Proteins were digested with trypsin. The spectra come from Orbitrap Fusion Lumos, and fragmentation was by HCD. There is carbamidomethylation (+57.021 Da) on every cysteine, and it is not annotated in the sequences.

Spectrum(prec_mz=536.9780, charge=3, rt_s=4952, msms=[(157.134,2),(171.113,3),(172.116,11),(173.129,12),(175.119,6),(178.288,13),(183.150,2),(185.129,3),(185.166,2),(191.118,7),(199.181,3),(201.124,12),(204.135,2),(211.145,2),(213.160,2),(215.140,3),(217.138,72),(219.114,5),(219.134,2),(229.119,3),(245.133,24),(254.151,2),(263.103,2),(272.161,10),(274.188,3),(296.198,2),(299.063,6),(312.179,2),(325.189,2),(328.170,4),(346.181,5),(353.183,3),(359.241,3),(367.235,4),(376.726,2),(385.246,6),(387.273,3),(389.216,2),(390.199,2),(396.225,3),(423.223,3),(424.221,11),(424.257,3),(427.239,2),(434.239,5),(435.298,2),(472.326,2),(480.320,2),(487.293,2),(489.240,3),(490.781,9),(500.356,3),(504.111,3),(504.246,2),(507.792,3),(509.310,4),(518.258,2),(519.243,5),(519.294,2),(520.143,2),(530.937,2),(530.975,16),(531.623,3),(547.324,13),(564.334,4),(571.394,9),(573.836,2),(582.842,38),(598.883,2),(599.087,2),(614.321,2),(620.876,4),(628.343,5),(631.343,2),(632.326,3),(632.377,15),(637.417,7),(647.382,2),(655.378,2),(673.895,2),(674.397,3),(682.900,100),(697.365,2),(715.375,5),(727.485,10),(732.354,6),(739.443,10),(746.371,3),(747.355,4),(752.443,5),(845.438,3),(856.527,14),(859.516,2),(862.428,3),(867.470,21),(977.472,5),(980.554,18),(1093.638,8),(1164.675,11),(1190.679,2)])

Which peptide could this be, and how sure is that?
1. MITVALIDDHLIVR [0.99]

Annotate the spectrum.
y12²⁺ 682.900
a2 217.138
y10²⁺ 582.842
b2 245.133
y7 867.470
y8 980.554
p-H2O³⁺ 530.975
y11²⁺ 632.377
y9²⁺ 547.324
internal TV 201.124
internal TV-CO 173.129
y10 1164.675
y13²⁺ 739.443
internal TVA 272.161
y8²⁺ 490.781
y9 1093.638
y5 637.417
internal ITVA 385.246
y1 175.119
y6 752.443
b3 346.181
y7²⁺ 434.239
b3-H2O 328.170
y2 274.188
internal AL 185.129
internal ID 229.119
y12-H2O²⁺ iso1 674.397
y3 387.273
internal VA 171.113
internal IT 215.140
y4 500.356
b4-H2O 427.239
internal AL-CO 157.134
internal TVA-H2O 254.151
internal IV-CO 185.166
y10-H2O²⁺ 573.836
y6²⁺ 376.726
y12-H2O²⁺ 673.895
internal IV 213.160

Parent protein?
Transcriptional regulatory protein UhpA (uhpA, P0AGA8), residues 1 to 14.

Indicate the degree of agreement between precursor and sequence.
The m/z should be 536.9762 in theory, so the error is +3.3 ppm.

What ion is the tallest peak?
You are looking at y12²⁺ at m/z 682.900, which corresponds to the last 12 residues (TVALIDDHLIVR), charge 2+.

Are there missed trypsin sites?
Count: 0.